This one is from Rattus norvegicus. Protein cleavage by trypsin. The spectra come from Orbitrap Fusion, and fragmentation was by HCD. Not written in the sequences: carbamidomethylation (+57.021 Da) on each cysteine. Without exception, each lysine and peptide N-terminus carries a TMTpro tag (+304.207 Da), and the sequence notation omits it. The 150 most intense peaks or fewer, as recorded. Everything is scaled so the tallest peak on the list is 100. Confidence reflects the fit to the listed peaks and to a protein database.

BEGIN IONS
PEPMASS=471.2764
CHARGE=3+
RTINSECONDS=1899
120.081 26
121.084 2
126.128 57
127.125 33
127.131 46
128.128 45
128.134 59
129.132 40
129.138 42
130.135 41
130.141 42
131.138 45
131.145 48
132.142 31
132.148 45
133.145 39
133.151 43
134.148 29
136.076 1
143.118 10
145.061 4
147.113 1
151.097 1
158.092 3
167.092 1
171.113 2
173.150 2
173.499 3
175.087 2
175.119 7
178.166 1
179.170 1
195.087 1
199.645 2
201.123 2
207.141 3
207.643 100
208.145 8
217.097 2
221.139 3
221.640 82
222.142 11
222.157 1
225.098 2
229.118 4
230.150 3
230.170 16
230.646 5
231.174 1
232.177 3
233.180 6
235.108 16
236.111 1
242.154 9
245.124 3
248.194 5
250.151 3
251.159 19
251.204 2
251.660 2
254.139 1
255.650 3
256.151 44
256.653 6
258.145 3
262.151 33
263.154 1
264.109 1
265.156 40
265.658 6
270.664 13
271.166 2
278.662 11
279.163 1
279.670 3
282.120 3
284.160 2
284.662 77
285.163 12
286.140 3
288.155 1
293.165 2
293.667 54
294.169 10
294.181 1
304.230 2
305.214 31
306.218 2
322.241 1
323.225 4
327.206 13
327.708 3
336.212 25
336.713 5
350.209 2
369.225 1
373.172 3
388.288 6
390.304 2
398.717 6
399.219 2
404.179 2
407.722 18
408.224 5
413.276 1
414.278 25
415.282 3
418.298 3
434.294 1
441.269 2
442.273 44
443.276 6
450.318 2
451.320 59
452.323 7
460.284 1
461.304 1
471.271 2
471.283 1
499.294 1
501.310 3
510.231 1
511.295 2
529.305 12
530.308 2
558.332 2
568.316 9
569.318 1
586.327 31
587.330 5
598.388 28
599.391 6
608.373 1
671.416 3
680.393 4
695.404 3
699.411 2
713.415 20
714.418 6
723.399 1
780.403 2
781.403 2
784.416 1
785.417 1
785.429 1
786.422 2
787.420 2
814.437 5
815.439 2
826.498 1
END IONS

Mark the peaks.
451.320 y1 +K | 598.388 y2 +F | 713.415 y3 +D | 826.498 y4 +I | 442.273 b1 +H | 221.640 b1(2+) | 529.305 b2 +S | 265.156 b2(2+) | 586.327 b3 +G | 293.667 b3(2+) | 699.411 b4 +I | 350.209 b4(2+) | 814.437 b5 +D | 407.722 b5(2+) | 434.294 y1-17 | 695.404 y3-18 | 511.295 b2-18 | 256.151 b2-18(2+) | 568.316 b3-18 | 284.662 b3-18(2+) | 398.717 b5-18(2+) | 414.278 a1 | 501.310 a2 | 558.332 a3 | 671.416 a4 | 143.118 internal GI-28 | 145.061 internal SG | 171.113 internal GI | 201.123 internal ID-28 | 229.118 internal ID | 258.145 internal SGI | 286.140 internal GID | 373.172 internal SGID | 120.081 imm F | 305.214 cleaved tag | 126.128 reporter ion | 127.125 reporter ion | 127.131 reporter ion | 128.128 reporter ion | 128.134 reporter ion | 129.132 reporter ion | 129.138 reporter ion | 130.135 reporter ion | 130.141 reporter ion | 131.138 reporter ion | 131.145 reporter ion | 132.142 reporter ion | 132.148 reporter ion | 133.145 reporter ion | 133.151 reporter ion | 134.148 reporter ion | 121.084 imm F 13C | 222.142 b1(2+) 13C | 256.653 b2-18(2+) 13C | 265.658 b2(2+) 13C | 285.163 b3-18(2+) 13C | 294.169 b3(2+) 13C | 306.218 cleaved tag 13C | 399.219 b5-18(2+) 13C | 408.224 b5(2+) 13C | 415.282 a1 13C | 443.276 b1 13C | 452.323 y1 13C | 530.308 b2 13C | 569.318 b3-18 13C | 587.330 b3 13C | 599.391 y2 13C | 714.418 y3 13C | 815.439 b5 13C

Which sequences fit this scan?
HSGIDFK
Posterior probability: 0.99

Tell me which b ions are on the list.
b1, b2, b3, b4 and b5.

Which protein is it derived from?
Scaffold protein ILK (Ilk, Q99J82), residues 185 to 191.

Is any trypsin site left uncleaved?
Missed sites: 0.

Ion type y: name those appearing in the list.
y1, y2, y3 and y4.